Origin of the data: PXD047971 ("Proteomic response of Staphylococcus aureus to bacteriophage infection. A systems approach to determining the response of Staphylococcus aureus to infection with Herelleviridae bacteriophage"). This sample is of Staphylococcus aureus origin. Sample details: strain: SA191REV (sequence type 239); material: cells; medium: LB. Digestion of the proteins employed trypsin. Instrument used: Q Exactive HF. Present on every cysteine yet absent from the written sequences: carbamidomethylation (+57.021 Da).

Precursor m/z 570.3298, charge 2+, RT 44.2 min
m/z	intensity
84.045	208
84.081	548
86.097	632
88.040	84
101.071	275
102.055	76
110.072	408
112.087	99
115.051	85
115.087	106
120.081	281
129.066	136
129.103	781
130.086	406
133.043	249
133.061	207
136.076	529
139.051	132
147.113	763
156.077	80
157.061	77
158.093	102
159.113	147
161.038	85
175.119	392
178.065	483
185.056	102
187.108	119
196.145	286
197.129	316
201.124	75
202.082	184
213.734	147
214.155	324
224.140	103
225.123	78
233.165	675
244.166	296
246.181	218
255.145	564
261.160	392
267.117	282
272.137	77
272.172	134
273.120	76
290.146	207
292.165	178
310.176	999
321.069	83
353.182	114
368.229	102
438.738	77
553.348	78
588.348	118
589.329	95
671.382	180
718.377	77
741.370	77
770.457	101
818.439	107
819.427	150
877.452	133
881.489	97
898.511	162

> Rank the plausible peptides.
QIQVGRPDVK
Estimated confidence: 98%

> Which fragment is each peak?
84.045	immonium Q-17
84.081	immonium K-17
86.097	immonium L/I
88.040	immonium D
101.071	a1
112.087	immonium R-17
129.103	y1-18
130.086	y1-17
147.113	y1
214.155	a2
224.140	b2-18
225.123	b2-17
246.181	y2
353.182	b3-17
438.738	b8-18^2
671.382	y6
770.457	y7
877.452	b8-17
881.489	y8-17
898.511	y8

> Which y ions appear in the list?
y1, y2, y6, y7 and y8.